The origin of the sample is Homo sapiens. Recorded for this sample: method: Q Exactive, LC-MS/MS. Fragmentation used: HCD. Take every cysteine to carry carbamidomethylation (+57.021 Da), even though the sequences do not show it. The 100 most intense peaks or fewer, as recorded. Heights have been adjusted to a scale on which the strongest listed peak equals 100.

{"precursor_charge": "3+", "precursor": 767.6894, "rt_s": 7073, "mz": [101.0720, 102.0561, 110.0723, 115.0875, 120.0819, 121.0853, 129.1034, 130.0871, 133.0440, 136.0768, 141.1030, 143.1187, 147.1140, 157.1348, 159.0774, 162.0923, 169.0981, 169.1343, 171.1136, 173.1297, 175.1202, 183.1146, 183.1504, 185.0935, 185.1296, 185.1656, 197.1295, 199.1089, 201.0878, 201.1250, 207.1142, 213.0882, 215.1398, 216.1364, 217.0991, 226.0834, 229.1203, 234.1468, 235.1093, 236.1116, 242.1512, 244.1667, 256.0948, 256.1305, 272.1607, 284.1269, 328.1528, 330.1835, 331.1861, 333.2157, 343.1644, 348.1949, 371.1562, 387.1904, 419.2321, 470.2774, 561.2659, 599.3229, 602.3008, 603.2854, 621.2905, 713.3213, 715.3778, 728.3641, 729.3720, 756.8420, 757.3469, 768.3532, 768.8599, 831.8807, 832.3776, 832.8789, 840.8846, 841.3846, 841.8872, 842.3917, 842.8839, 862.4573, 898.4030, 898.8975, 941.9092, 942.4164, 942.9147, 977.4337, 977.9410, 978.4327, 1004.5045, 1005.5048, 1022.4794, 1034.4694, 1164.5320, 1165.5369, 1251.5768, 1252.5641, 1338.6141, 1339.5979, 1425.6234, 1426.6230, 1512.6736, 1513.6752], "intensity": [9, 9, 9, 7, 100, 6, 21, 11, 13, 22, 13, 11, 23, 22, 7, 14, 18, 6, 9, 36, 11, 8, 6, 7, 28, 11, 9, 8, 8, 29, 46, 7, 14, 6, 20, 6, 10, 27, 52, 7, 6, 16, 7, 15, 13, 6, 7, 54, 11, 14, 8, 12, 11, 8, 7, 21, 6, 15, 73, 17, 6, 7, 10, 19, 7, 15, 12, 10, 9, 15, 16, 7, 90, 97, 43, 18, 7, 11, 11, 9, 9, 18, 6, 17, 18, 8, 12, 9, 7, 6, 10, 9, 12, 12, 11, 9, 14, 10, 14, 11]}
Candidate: FSIASDPASSSSCYLEEHVSK
Chance of being right: 0.99
Mods: only the fixed ones; Theoretical neutral mass: 2300.0267 Da; Precursor error: +8.5 ppm; Protein match: Cytochrome P450 1A2 (CYP1A2, P05177); Residues: 147-167; Observed mass: 2300.046 Da; Residues whose order the peaks leave open: F1-S2, P7-A8, Y14-L15
Explained peaks:
imm(E) 102.0561
imm(H) 110.0723
imm(F) 120.0819
imm(F) isotope 121.0853
y1-18 129.1034
y1-17 130.0871
imm(C(cam)) 133.0440
imm(Y) 136.0768
internal PA-28 141.1030
y1 147.1140
internal IA-28 157.1348
internal AS 159.0774
internal PA 169.0981
internal SI-28 173.1297
internal SI-18 183.1146
internal DP-28 185.0935
internal IA 185.1296
internal SI 201.1250
a2 207.1142
internal DP 213.0882
y2-18 216.1364
b2-18 217.0991
y2 234.1468
b2 235.1093
b2 isotope 236.1116
internal PAS 256.1305
internal SIA 272.1607
internal DPA 284.1269
b3-18 330.1835
b3-18 isotope 331.1861
y3 333.2157
internal PASS 343.1644
b3 348.1949
internal ASDP 371.1562
internal IASD 387.1904
b4 419.2321
y4 470.2774
y5 599.3229
b6-18 603.2854
b6 621.2905
y12(2+) 713.3213
y6 728.3641
y6 isotope 729.3720
y13(2+) 756.8420
y13(2+) isotope 757.3469
y15-18(2+) 831.8807
y15-18(2+) isotope 832.3776
y15-18(2+) 2nd isotope 832.8789
y15(2+) 840.8846
y15(2+) isotope 841.3846
y15(2+) 2nd isotope 841.8872
y15(2+) 3rd isotope 842.3917
y16(2+) 898.4030
y16(2+) isotope 898.8975
y17(2+) 941.9092
y17(2+) isotope 942.4164
y17(2+) 2nd isotope 942.9147
y18(2+) 977.4337
y18(2+) isotope 977.9410
y8 1004.5045
y8 isotope 1005.5048
b19(2+) 1034.4694
y9 1164.5320
y9 isotope 1165.5369
y10 1251.5768
y11 1338.6141
y12 1425.6234
y12 isotope 1426.6230
y13 1512.6736
y13 isotope 1513.6752